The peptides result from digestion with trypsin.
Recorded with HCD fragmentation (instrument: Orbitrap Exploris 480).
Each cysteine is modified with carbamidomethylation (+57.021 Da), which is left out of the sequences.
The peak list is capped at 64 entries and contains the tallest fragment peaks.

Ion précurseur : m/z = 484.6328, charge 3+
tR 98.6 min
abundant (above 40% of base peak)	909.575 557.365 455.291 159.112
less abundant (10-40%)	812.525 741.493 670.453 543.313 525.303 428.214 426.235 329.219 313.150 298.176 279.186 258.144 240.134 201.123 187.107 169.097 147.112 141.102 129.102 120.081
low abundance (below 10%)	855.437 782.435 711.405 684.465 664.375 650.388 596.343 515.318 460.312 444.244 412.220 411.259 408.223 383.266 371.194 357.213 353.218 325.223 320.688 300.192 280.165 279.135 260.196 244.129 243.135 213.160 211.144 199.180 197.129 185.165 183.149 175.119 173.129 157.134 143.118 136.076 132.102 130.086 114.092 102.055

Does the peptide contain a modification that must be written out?
No, nothing to report.

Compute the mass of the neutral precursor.
The value is 1450.877 Da, the product of (m/z − 1.00728) and 3.

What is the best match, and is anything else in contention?
SVLSGVPAALPSLIK (prob. 0.99)

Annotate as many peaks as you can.
147.112	y1
260.196	y2
460.312	y4
557.365	y5
279.186	y5²⁺
670.453	y6
741.493	y7
812.525	y8
909.575	y9
455.291	y9²⁺
187.107	b2
300.192	b3
444.244	b5
543.313	b6
711.405	b8
782.435	b9
129.102	y1-H2O
130.086	y1-NH3
169.097	b2-H2O
426.235	b5-H2O
525.303	b6-H2O
159.112	a2
515.318	a6
173.129	int. LS-CO
183.149	int. LP-CO
185.165	int. VL-CO
197.129	int. VP
201.123	int. LS
211.144	int. LP
213.160	int. VL
240.134	int. PAA
244.129	int. SGV
258.144	int. LSG
280.165	int. LPS-H2O
298.176	int. LPS
353.218	int. PAAL
357.213	int. VLSG
411.259	int. LPSL

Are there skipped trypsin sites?
No missed sites.

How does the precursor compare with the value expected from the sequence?
m/z calculated: 484.6326. Resulting error: +0.5 ppm.